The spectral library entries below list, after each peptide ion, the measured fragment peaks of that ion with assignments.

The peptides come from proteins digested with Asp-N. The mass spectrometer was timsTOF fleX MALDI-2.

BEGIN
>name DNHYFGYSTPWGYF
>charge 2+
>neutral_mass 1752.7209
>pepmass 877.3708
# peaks
193.087, 672; 238.127, 598; 244.101, 517; 256.137, 3406; 263.066, 425
270.091, 462; 280.100, 812; 284.133, 2493; 301.127, 499; 321.124, 495
322.111, 602; 329.145, 3125; 341.156, 3738; 349.122, 2996 = b3-H2O; 350.107, 1300 = b3-NH3
350.134, 454; 367.131, 10000; 368.155, 805; 379.168, 994; 435.680, 628
466.194, 443; 467.172, 436; 476.228, 2566; 502.201, 1840 = a4; 502.219, 480
504.226, 1023 = PWGY internal; 505.224, 1038; 513.172, 1304 = b4-NH3; 514.169, 668; 529.239, 428
530.198, 7402 = b4; 531.193, 964; 582.739, 554 = b10-H2O^2; 593.238, 491; 619.265, 513
624.292, 414; 633.243, 550; 641.278, 476; 669.304, 5317 = y5; 677.268, 1326 = b5
678.268, 2234; 699.796, 450; 707.296, 454; 713.295, 654 = b12^2; 717.261, 798 = b6-NH3
734.290, 4631 = b6; 750.302, 432; 820.336, 484; 869.355, 1714 = a7; 870.372, 720
897.354, 3799 = b7; 966.377, 1743 = b8-H2O; 984.385, 1949 = b8; 1023.400, 462; 1049.399, 476
1049.410, 1196; 1049.427, 713; 1057.431, 594 = a9; 1067.423, 5078 = b9-H2O; 1068.411, 868 = b9-NH3
1085.436, 3950 = b9; 1368.566, 439 = b11; 1425.582, 1422 = b12; 1426.586, 2385 = b12+i
END
Estimated confidence: 0.99